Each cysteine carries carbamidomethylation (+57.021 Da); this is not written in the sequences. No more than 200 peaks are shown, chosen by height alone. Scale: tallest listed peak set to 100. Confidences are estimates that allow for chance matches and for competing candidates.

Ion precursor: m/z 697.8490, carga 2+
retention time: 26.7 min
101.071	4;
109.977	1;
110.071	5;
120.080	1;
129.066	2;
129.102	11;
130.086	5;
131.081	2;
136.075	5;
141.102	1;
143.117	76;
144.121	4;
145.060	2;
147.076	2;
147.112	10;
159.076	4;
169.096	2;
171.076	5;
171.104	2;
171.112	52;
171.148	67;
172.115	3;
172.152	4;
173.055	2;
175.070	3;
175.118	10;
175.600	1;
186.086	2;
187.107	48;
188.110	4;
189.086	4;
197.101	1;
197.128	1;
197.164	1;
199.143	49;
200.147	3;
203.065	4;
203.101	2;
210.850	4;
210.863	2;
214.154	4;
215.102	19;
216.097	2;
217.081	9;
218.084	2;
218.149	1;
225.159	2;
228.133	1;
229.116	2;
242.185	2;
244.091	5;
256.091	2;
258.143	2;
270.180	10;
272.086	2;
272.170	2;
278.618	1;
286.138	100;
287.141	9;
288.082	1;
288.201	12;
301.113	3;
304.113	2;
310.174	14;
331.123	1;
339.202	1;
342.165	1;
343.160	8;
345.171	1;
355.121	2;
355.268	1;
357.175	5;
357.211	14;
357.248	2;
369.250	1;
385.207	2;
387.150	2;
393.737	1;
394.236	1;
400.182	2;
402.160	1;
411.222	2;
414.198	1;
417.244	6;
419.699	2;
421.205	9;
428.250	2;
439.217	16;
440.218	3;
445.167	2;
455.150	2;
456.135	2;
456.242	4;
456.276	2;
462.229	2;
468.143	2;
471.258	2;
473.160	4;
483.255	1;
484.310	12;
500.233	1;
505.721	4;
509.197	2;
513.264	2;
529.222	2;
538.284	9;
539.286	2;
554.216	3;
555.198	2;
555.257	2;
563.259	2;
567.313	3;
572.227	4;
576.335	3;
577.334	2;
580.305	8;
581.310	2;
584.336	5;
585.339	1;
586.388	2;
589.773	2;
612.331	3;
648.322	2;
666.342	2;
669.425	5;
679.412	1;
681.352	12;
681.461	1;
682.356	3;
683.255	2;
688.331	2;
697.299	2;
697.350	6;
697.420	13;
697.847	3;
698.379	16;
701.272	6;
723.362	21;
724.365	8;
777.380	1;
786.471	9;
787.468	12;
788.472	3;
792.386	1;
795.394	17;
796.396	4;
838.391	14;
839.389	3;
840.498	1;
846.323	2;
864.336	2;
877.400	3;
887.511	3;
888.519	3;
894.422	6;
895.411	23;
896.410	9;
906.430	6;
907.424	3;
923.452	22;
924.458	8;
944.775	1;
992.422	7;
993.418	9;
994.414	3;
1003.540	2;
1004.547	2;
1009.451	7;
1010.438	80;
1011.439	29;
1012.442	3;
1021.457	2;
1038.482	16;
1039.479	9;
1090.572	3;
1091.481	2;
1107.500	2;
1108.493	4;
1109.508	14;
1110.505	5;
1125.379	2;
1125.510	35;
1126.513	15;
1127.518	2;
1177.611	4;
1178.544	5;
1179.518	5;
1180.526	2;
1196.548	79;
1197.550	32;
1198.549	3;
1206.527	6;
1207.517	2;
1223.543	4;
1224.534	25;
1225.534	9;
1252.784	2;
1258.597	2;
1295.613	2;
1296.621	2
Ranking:
1) VVASDQNTYELR: secure
Mods: none | Calculated monoisotopic mass: 1393.6838 Da | Precursor error: -0.2 ppm | Backbone bonds with an ion: 11 of 11 | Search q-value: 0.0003 | Protein: Large ribosomal subunit protein eL22 (LOC116301760, A0A6P8IIW2) | Location: 98-109 | Precursor neutral mass: 1393.683 Da
Peaks accounted for: 101.071 -> imm(Q), 136.075 -> imm(Y), 171.148 -> a2, 172.152 -> a2 M+1, 175.118 -> y1, 199.143 -> b2, 200.147 -> b2 M+1, 242.185 -> a3, 258.143 -> int VAS, 270.180 -> b3, 288.201 -> y2, 331.123 -> int SDQ, 339.202 -> b4-H2O, 357.211 -> b4, 402.160 -> int ASDQ, 417.244 -> y3, 445.167 -> int SDQN, 462.229 -> y7++, 563.259 -> y9++, 580.305 -> y4, 581.310 -> y4 M+1, 589.773 -> y10-H2O++, 681.352 -> y5, 682.356 -> y5 M+1, 697.847 -> p++, 777.380 -> y6-H2O, 795.394 -> y6, 796.396 -> y6 M+1, 906.430 -> y7-NH3, 923.452 -> y7, 924.458 -> y7 M+1, 1021.457 -> y8-NH3, 1038.482 -> y8, 1039.479 -> y8 M+1, 1107.500 -> b10, 1108.493 -> y9-NH3, 1125.510 -> y9, 1126.513 -> y9 M+1, 1127.518 -> y9 M+2, 1178.544 -> y10-H2O, 1179.518 -> y10-NH3, 1180.526 -> y10-NH3 M+1, 1196.548 -> y10, 1197.550 -> y10 M+1, 1198.549 -> y10 M+2, 1295.613 -> y11, 1296.621 -> y11 M+1

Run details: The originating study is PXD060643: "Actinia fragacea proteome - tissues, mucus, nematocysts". The sample was obtained from Actinia fragacea. Conditions of this sample: extract: SDT buffer protein extract, trypsin digest. Proteins were digested with trypsin. The mass spectrometer used for acquisition was Q Exactive HF.